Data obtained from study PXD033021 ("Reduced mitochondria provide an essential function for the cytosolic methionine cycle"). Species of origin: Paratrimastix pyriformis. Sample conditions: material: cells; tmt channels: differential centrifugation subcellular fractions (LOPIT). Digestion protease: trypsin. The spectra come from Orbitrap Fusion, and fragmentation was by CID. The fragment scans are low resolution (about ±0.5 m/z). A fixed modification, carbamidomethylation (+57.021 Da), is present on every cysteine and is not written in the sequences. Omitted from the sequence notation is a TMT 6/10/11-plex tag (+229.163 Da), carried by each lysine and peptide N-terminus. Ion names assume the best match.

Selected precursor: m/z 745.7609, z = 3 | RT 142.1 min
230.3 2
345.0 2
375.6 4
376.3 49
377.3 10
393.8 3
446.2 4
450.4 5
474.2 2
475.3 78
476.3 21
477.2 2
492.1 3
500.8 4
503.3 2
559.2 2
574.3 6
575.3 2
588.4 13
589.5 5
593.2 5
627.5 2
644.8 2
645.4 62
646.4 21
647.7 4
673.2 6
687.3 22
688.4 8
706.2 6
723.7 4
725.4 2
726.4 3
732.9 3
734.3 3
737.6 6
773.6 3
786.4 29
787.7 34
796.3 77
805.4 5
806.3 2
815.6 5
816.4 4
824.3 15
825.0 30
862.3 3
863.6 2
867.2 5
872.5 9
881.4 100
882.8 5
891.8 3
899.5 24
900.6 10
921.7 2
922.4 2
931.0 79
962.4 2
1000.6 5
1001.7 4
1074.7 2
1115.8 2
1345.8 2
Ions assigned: 376.3 is y(1) +K | 475.3 is y(2) +V | 588.4 is y(3) +I | 645.4 is y(4) +G | 725.4 is y(11)(2+) | 867.2 is y(14)(2+) +AIV | 503.3 is b(3) +DAS | 574.3 is b(4) +A | 687.3 is b(5) +I | 786.4 is b(6) +V | 899.5 is b(7) +L | 1000.6 is b(8) +T | 500.8 is b(8)(2+) | 796.3 is b(13)(2+) | 824.3 is b(14)(2+) +G | 881.4 is b(15)(2+) +I | 931.0 is b(16)(2+) +V | 627.5 is y(4)-H2O | 726.4 is y(5)-H2O | 377.3 is y(1)+i | 476.3 is y(2)+i | 575.3 is b(4)+i | 589.5 is y(3)+i | 646.4 is y(4)+i | 688.4 is b(5)+i | 900.6 is b(7)+i
Candidate: DASAIVLTDDNFVGIVK
Confidence: confident
Modified residues: only the fixed ones
Molecular formula: C95[13C]8H169N21[15N]2O31
Precursor error: +2.0 ppm
Bond coverage: 10 of 16
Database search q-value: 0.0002
Precursor neutral mass: 2234.261 Da